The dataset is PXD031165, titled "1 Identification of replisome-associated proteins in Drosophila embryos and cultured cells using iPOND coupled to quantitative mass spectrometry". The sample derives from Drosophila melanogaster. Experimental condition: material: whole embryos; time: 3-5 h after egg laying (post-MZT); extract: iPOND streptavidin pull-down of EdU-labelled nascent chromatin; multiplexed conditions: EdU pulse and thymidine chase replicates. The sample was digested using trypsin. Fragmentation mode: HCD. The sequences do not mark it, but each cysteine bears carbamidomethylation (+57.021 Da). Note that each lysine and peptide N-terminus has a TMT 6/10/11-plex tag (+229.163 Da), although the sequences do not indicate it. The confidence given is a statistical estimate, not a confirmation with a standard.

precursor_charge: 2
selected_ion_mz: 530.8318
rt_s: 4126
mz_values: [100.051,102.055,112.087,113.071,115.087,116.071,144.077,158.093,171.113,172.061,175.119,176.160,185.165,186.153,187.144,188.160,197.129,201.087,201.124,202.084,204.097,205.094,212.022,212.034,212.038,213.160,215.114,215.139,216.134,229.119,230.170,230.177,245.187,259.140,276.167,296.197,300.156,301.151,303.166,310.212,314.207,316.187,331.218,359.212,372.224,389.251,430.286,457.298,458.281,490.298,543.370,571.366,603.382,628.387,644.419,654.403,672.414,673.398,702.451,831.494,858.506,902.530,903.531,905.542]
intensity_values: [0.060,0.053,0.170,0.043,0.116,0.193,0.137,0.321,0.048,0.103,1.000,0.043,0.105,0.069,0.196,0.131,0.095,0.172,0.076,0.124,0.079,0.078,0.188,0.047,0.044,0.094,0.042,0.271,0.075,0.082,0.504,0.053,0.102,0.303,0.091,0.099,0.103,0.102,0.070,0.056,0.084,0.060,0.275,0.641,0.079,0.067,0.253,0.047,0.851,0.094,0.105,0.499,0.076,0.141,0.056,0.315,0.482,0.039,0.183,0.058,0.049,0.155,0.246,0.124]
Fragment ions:
175.119  y1 +R
276.167  y2 +T
389.251  y3 +L
490.298  y4 +T
603.382  y5 +I
702.451  y6 +V
359.212  b1 +E
458.281  b2 +V
571.366  b3 +I
672.414  b4 +T
158.093  y1-NH3
259.140  y2-NH3
372.224  y3-NH3
654.403  b4-H2O
331.218  a1
430.286  a2
543.370  a3
644.419  a4
185.165  internal VI-CO
187.144  internal IT-CO
197.129  internal IT-H2O
213.160  internal VI
215.139  internal IT
296.197  internal VIT-H2O
314.207  internal VIT
316.187  internal TLT
102.055  imm. E
112.087  imm. R-NH3
230.170  tag ion
Top candidate: EVITLTR, very high
Chemical formula: C44[13C]4H86N11[15N]O14
Theoretical neutral mass: 1059.6491 Da
Precursor mass error: -0.0 ppm
Backbone bonds with an ion: 6 of 6
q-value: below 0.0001